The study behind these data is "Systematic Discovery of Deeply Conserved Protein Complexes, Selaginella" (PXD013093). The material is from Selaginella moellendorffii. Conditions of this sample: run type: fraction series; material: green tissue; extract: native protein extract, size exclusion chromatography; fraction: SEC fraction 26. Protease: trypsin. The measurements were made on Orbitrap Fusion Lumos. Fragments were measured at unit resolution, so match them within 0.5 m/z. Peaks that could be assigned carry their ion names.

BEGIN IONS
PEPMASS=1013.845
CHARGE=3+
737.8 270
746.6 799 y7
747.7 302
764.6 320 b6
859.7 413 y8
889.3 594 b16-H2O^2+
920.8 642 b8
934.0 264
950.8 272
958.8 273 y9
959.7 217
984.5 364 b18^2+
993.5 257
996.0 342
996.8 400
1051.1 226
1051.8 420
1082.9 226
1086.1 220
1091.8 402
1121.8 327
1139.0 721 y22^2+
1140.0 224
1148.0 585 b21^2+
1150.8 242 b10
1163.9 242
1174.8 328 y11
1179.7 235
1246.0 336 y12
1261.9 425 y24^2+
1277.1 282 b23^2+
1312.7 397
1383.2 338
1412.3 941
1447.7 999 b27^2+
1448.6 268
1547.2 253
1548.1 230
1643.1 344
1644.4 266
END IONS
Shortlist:
1. EIFQFVGVDDPSLVTFATDVLEEAQAAK - 90%
Elemental formula: C138H211N31O46
Cleavages seen: 12 of 27
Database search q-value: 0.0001
Order not shown by the fragments: E1-Q4, F5-V6, G7-V8, P11-F16, A24-A27